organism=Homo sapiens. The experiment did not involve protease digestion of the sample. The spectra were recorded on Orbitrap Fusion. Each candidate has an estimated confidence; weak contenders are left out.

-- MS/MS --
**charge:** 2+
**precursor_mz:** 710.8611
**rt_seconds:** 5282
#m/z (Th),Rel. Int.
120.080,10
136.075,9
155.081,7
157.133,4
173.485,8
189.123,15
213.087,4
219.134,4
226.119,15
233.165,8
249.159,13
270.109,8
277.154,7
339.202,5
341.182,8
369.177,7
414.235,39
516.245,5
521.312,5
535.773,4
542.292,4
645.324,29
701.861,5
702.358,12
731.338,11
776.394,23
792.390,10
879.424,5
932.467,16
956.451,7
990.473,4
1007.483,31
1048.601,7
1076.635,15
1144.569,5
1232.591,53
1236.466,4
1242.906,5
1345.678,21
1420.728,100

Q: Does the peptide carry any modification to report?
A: No, none.

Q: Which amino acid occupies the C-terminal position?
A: The residue is glycine (G).

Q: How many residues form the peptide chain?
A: Number of residues: 14.

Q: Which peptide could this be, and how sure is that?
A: YIPDGVFSQPGALG [99%]

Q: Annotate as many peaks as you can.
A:
- y2, 189.123
- y5, 414.235
- y6, 542.292
- y8, 776.394
- y12, 1144.569
- b2, 277.154
- b6, 645.324
- b7, 792.390
- b8, 879.424
- b9, 1007.483
- b12, 1232.591
- b13, 1345.678
- a2, 249.159
- int(PG), 155.081
- int(PD), 213.087
- int(QP), 226.119
- int(PDG), 270.109
- int(PGAL), 339.202
- int(PDGV), 369.177
- int(PDGVF), 516.245
- imm. F, 120.080
- imm. Y, 136.075

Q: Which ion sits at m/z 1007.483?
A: Assignment for m/z 1007.483: b9, i.e. the first 9 residues (YIPDGVFSQ), charge 1+.